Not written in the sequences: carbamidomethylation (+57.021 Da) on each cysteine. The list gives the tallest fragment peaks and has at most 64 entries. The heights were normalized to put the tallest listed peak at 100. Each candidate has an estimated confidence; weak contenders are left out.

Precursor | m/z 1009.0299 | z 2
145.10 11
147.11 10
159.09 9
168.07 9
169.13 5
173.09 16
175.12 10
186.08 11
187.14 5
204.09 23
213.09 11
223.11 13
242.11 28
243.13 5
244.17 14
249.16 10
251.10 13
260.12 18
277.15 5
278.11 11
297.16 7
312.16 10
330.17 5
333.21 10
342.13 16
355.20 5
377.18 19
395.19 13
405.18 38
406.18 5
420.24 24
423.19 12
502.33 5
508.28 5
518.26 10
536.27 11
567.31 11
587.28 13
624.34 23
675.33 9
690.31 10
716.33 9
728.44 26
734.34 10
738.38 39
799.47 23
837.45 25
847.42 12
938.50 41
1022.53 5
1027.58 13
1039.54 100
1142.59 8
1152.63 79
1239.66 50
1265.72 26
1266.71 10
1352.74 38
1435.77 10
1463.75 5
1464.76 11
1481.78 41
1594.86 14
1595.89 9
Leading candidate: TASYIESLITTVNGFSSVK 99%
PTMs: none
Error: +1.8 ppm
Cleavages seen: 16 of 18
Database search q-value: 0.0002
From protein: Fibrinogen C-terminal domain-containing protein (DPMN_084409, A0A9D3YBR1)
Organism: Dreissena polymorpha
Measured neutral mass: 2016.045 Da
Residues whose order the peaks leave open: T1-A2, S17-V18
Fragment annotation:
145.10 11 a2
147.11 10 y1
159.09 9 ?
168.07 9 ?
169.13 5 ?
173.09 16 b2
175.12 10 ?
186.08 11 ?
187.14 5 ?
204.09 23 ?
213.09 11 ?
223.11 13 internal-SY-CO
242.11 28 b3-H2O
243.13 5 internal-IE
244.17 14 ?
249.16 10 internal-YI-CO
251.10 13 internal-SY
260.12 18 b3
277.15 5 internal-YI
278.11 11 ?
297.16 7 ?
312.16 10 internal-IES-H2O
330.17 5 internal-IES
333.21 10 y3
342.13 16 ?
355.20 5 ?
377.18 19 ?
395.19 13 a4
405.18 38 b4-H2O
406.18 5 ?
420.24 24 y4
423.19 12 b4
502.33 5 ?
508.28 5 a5
518.26 10 b5-H2O
536.27 11 b5
567.31 11 y5
587.28 13 ?
624.34 23 y6
675.33 9 ?
690.31 10 ?
716.33 9 ?
728.44 26 ?
734.34 10 b7-H2O
738.38 39 y7
799.47 23 ?
837.45 25 y8
847.42 12 b8-H2O
938.50 41 y9
1022.53 5 y10-NH3
1027.58 13 ?
1039.54 100 y10
1142.59 8 ?
1152.63 79 y11
1239.66 50 ?
1265.72 26 y12
1266.71 10 ?
1352.74 38 y13
1435.77 10 ?
1463.75 5 y14-H2O
1464.76 11 y14-NH3
1481.78 41 y14
1594.86 14 y15
1595.89 9 ?

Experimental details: The biological source of the sample is Dreissena polymorpha. Protein digestion was performed with trypsin. The instrument in this experiment was Q Exactive HF.